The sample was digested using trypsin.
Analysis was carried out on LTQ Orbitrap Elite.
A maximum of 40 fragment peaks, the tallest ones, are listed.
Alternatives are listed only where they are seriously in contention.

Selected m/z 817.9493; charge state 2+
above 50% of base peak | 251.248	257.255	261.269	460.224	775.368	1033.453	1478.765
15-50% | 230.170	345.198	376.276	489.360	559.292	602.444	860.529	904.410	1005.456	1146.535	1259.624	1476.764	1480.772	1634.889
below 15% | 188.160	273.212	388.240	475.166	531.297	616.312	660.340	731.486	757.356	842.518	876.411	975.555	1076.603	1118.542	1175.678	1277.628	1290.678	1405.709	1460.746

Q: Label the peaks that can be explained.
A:
- y1+ +K(+229.16), 376.276
- y2+ +L, 489.360
- y3+ +L, 602.444
- y4+ +E, 731.486
- y5+ +E, 860.529
- y6+ +D, 975.555
- y7+ +T, 1076.603
- y8+ +V, 1175.678
- b1+ +(+229.16)-D, 345.198
- b2+ +D, 460.224
- b3+ +V, 559.292
- b4+ +T, 660.340
- b5+ +D, 775.368
- b6+ +E, 904.410
- b7+ +E, 1033.453
- b8+ +L, 1146.535
- b9+ +L, 1259.624
- y5-H2O+, 842.518
- b5-H2O+, 757.356
- a3+, 531.297
- a6+, 876.411
- a7+, 1005.456
- a8+, 1118.542
- parent+, 1634.889
- internal TDEE, 475.166
- cleaved tag, 230.170

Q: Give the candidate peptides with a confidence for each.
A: (+229.16)-DDVTDEELLK(+229.16)
Confidence in the match: firm, 99%
Runners-up: nothing close

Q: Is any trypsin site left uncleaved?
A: No site was missed.